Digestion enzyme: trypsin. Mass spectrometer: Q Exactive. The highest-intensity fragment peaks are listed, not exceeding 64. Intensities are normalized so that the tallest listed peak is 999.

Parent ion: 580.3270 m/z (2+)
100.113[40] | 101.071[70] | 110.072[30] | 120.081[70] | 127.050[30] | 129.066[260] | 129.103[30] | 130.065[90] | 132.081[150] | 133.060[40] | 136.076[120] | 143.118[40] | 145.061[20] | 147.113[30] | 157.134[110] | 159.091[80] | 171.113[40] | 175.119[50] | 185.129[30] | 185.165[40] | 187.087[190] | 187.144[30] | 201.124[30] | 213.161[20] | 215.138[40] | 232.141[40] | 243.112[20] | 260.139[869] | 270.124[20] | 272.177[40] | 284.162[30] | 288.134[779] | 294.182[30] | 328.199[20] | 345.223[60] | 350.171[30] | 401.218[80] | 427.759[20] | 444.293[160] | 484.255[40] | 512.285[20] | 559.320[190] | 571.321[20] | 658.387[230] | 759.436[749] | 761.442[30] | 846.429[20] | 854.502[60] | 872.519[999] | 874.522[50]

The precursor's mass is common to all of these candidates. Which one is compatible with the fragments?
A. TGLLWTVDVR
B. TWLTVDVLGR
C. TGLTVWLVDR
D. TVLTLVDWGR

It's B: TWLTVDVLGR. For the b and y ions, the match counts are 2 for A, 10 for B, 1 for C and 3 for D.

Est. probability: 99%
Ions assigned:
internal-LG-CO 143.118
imm(W) 159.091
internal-LG 171.113
y1 175.119
internal-VL-CO 185.165
internal-LT-CO 187.144
internal-TV 201.124
internal-VL 213.161
internal-LT 215.138
y2 232.141
a2 260.139
b2-H2O 270.124
b2 288.134
y3-NH3 328.199
y3 345.223
b3 401.218
y8-H2O²⁺ 427.759
y4 444.293
b4-H2O 484.255
y5 559.320
precursor-H2O²⁺ 571.321
y6 658.387
y7 759.436
y8-H2O 854.502
y8 872.519